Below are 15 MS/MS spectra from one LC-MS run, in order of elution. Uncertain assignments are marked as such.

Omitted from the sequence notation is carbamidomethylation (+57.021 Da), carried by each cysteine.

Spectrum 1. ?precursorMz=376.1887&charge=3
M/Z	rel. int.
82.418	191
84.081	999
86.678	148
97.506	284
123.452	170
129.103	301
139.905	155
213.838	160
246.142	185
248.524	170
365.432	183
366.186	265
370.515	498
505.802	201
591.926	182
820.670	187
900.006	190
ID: unknown

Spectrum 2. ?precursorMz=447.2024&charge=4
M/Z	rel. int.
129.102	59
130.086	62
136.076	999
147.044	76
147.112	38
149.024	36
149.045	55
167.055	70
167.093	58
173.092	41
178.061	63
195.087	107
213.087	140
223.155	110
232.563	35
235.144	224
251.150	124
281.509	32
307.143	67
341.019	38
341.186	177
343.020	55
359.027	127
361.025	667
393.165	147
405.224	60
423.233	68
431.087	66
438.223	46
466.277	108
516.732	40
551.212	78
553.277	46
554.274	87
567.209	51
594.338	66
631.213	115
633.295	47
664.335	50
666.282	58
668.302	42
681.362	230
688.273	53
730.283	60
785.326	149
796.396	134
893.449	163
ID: YVGHSM[+15.9949]SDPDSQYRK [90%]
PTMs: oxidation on M6 | Chemical formula: C75H112N22O27S | Bonds covered: 6 of 14
Fragment annotation: {"y1-H2O+": 129.102, "y1-NH3+": 130.086, "imm(Y)": 136.076, "y1+": 147.112, "internal-GH-CO": 167.093, "internal-GH": 195.087, "internal-DP": 213.087, "a2+": 235.144, "y5++": 341.186, "y7-H2O++": 438.223, "y3+": 466.277, "y4+": 594.338, "y5-NH3+": 664.335, "y5+": 681.362, "y6+": 796.396, "y7+": 893.449}

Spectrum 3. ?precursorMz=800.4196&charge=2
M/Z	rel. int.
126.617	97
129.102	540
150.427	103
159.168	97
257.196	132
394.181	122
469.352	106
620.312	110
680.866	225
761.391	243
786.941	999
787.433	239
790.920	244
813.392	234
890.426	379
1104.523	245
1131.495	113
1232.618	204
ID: no peptide assigned

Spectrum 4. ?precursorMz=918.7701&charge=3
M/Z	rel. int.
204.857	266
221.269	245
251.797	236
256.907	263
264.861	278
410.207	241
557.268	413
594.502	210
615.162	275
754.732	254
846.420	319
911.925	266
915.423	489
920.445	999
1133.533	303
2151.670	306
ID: none found

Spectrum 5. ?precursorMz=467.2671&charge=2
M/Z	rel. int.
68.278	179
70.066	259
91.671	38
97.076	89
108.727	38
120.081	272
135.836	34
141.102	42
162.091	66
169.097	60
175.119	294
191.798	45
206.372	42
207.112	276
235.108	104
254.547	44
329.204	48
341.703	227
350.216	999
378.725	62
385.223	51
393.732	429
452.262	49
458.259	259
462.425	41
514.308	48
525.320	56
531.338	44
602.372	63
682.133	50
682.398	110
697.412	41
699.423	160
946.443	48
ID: FSPASLRR [90%]
PTMs: none | Chemical formula: C41H68N14O11 | Bonds covered: 5 of 7
Fragment annotation: {"imm(P)": 70.066, "imm(F)": 120.081, "internal-PA-CO": 141.102, "internal-PA": 169.097, "y1+": 175.119, "a2+": 207.112, "b2+": 235.108, "y6-NH3++": 341.703, "y6++": 350.216, "y7-NH3++": 385.223, "y7++": 393.732, "prec-H2O++": 458.259, "y4-NH3+": 514.308, "y4+": 531.338, "y5+": 602.372, "y6-NH3+": 682.398, "y6+": 699.423}

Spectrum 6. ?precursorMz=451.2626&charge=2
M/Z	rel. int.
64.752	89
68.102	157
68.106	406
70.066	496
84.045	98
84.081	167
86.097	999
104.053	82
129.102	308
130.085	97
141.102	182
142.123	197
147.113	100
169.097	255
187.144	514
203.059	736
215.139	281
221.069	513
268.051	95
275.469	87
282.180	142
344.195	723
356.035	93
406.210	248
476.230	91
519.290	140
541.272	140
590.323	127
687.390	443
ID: ITPAIMQK [90%]
PTMs: none | Chemical formula: C40H72N10O11S | Bonds covered: 5 of 7
Fragment annotation: {"imm(P)": 70.066, "imm(Q-NH3)": 84.045, "imm(K-NH3)": 84.081, "imm(L/I)": 86.097, "imm(M)": 104.053, "y1-H2O+": 129.102, "y1-NH3+": 130.085, "internal-PA-CO": 141.102, "y1+": 147.113, "internal-PA": 169.097, "a2+": 187.144, "b2+": 215.139, "internal-PAI": 282.180, "y6++": 344.195, "y3+": 406.210, "y4+": 519.290, "y5+": 590.323, "y6+": 687.390}

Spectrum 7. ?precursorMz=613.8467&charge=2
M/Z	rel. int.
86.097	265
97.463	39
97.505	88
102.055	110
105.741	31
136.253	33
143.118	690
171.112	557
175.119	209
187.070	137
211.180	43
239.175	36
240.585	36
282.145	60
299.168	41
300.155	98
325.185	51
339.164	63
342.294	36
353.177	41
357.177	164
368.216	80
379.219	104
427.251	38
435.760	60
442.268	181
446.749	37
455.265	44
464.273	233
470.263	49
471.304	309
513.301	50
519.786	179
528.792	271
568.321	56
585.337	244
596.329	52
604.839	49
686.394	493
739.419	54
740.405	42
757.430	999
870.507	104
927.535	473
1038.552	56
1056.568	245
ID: GLEGLATNPAKR [99%]
PTMs: none | Chemical formula: C52H91N17O17 | Bonds covered: 7 of 11
Fragment annotation: {"imm(L/I)": 86.097, "imm(E)": 102.055, "a2+": 143.118, "b2+": 171.112, "y1+": 175.119, "internal-EG": 187.070, "b3-H2O+": 282.145, "b3+": 300.155, "b4-H2O+": 339.164, "b4+": 357.177, "y7++": 379.219, "y8-NH3++": 427.251, "y8++": 435.760, "a5+": 442.268, "y9-H2O++": 455.265, "y9++": 464.273, "b5+": 470.263, "y4+": 471.304, "y10-H2O++": 519.786, "y10++": 528.792, "y5-NH3+": 568.321, "prec-H2O++": 604.839, "y6+": 686.394, "y7-H2O+": 739.419, "y7-NH3+": 740.405, "y7+": 757.430, "y8+": 870.507, "y9+": 927.535, "y10+": 1056.568}

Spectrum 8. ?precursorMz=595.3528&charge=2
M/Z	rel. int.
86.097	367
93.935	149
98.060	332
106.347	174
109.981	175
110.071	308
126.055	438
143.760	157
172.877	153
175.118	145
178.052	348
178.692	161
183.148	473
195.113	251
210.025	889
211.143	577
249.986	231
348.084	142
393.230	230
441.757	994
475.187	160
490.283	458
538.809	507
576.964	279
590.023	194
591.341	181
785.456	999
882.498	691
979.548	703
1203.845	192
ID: IPPPPPPVFTK [90%]
PTMs: none | Chemical formula: C60H92N12O13 | Bonds covered: 5 of 10
Fragment annotation: {"imm(L/I)": 86.097, "a2+": 183.148, "internal-PP": 195.113, "b2+": 211.143, "y7++": 393.230, "y8++": 441.757, "y9++": 490.283, "y10++": 538.809, "y5+": 591.341, "y7+": 785.456, "y8+": 882.498, "y9+": 979.548}

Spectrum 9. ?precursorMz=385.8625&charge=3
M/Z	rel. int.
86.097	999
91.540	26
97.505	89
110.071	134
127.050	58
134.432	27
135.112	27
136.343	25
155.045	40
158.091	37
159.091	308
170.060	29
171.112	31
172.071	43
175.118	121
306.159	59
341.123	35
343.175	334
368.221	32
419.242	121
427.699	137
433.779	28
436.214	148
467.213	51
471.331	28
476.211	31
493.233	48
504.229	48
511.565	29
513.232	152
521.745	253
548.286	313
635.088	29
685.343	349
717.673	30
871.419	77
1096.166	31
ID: IGNWHELMR [99%]
PTMs: none | Chemical formula: C51H78N16O13S | Bonds covered: 8 of 8
Fragment annotation: {"imm(L/I)": 86.097, "imm(H)": 110.071, "y1-NH3+": 158.091, "imm(W)": 159.091, "b2+": 171.112, "internal-GN": 172.071, "y1+": 175.118, "y2+": 306.159, "y5++": 343.175, "y3+": 419.242, "y6-NH3++": 427.699, "y6++": 436.214, "y7++": 493.233, "y8-NH3++": 513.232, "y8++": 521.745, "y4+": 548.286, "y5+": 685.343, "y6+": 871.419}

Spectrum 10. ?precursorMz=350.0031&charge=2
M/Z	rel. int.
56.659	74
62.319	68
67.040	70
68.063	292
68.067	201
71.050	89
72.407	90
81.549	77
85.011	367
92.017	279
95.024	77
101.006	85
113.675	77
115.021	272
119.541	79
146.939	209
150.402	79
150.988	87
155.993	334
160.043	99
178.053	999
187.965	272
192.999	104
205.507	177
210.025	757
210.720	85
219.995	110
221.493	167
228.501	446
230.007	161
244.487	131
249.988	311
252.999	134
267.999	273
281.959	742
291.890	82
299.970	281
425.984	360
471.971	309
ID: no confident match

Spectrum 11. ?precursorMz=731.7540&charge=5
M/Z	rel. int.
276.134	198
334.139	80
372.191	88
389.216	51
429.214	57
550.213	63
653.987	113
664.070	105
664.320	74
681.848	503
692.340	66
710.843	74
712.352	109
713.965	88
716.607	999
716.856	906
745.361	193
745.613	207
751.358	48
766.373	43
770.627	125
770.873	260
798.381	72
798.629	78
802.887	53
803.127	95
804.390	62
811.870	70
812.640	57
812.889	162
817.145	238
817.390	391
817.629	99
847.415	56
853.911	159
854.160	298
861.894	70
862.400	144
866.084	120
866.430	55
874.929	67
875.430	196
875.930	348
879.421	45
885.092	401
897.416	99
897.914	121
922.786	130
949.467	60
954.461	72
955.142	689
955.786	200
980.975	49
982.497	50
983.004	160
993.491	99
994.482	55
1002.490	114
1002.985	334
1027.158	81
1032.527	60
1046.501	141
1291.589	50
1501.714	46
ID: not identified

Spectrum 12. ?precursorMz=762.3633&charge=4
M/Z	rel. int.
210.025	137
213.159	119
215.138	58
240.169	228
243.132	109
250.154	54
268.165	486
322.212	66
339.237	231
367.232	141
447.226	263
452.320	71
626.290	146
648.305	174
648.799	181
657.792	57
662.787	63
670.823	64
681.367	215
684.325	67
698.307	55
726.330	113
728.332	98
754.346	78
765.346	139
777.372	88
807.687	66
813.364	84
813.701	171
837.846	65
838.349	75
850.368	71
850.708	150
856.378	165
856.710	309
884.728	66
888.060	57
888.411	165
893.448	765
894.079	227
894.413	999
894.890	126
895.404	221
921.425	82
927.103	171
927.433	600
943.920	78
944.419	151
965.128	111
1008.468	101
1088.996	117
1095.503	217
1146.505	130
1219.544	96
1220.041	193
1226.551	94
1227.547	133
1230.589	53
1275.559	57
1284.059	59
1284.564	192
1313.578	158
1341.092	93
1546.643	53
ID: GPIVLEFDSYRYVGHSMSDPDSQYRK [90%]
PTMs: none | Chemical formula: C135H200N36O43S | Bonds covered: 10 of 25
Fragment annotation: {"a3+": 240.169, "b3-H2O+": 250.154, "b3+": 268.165, "a4+": 339.237, "b4+": 367.232, "y7++": 447.226, "y5+": 681.367, "y20+++": 813.364, "y20+++ isotope": 813.701, "y21+++": 856.378, "y21+++ isotope": 856.710, "y7+": 893.448, "y22+++": 894.079, "y23+++": 927.103, "y8+": 1008.468, "y9+": 1095.503, "y20++": 1219.544, "y20++ isotope": 1220.041, "y10+": 1226.551, "y10+ isotope": 1227.547, "y21-NH3++": 1275.559, "y21++": 1284.059, "y11+": 1313.578}

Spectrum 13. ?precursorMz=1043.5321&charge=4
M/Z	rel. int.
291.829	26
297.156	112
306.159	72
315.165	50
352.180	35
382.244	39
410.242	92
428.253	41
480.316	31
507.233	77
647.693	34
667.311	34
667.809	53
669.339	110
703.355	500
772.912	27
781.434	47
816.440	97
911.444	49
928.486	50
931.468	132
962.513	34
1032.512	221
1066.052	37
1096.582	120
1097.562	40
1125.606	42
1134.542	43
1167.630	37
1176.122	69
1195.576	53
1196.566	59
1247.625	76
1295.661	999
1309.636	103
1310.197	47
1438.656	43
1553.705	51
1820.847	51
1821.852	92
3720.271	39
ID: unidentified

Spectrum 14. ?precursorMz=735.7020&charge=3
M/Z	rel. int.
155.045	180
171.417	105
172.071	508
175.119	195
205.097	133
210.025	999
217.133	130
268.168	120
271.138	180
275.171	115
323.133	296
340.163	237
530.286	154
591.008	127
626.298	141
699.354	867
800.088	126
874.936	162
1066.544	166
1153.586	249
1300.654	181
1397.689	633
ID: GNVSVFGFPFSDESFKGKAGK [90%]
PTMs: none | Chemical formula: C102H149N25O30 | Bonds covered: 8 of 20
Fragment annotation: {"b2-NH3+": 155.045, "b2+": 172.071, "internal-FG": 205.097, "b3+": 271.138, "y3+": 275.171, "b4-H2O+": 340.163, "y13++": 699.354, "y16++": 874.936, "y10+": 1066.544, "y11+": 1153.586, "y12+": 1300.654, "y13+": 1397.689}

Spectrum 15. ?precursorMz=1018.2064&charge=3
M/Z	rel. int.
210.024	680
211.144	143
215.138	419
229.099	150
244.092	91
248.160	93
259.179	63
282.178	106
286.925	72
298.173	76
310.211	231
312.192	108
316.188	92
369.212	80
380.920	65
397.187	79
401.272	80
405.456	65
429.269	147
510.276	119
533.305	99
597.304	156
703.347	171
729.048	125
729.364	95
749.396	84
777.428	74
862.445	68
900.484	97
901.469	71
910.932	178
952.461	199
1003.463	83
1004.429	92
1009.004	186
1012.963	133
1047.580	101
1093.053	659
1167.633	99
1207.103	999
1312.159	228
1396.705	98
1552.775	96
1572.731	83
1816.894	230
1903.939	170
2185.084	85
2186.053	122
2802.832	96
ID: no confident match

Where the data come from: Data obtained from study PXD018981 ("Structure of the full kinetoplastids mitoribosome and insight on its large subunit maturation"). Organisms in this study: Leishmania tarentolae and Trypanosoma cruzi cruzi. The peptides result from digestion with trypsin. MS used: Q Exactive.